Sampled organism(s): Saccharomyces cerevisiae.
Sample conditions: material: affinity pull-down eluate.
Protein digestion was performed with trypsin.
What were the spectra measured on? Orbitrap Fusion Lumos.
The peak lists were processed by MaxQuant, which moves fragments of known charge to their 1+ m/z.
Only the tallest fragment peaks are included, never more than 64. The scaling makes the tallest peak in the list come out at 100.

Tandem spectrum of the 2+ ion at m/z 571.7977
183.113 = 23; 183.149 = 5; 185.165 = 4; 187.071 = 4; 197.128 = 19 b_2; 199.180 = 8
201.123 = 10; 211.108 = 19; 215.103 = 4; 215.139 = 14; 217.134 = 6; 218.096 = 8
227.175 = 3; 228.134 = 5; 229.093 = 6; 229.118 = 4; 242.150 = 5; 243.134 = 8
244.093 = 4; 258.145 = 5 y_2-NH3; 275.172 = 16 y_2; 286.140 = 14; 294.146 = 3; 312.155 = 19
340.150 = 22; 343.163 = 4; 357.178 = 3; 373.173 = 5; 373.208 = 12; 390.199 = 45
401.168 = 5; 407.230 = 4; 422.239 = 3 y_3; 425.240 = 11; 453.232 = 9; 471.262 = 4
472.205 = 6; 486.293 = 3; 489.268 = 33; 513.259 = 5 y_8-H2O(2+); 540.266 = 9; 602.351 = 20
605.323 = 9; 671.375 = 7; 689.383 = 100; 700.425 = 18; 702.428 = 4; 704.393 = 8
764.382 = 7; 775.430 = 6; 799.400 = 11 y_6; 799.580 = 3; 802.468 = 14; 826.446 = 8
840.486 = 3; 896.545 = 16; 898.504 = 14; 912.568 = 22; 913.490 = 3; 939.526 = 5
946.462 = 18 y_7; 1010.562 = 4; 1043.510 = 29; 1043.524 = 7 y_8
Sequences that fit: {"VPFTEFFQK": 0.90}
Monoisotopic mass: 1141.5808 Da
Error: +0.0 ppm
Intensity explained: 12%
Cleavages seen: 5 of 8
Source protein: Coenzyme A biosynthesis protein 3 (CAB3, P36076)
Residues whose order the peaks leave open: T4-F6, Q8-K9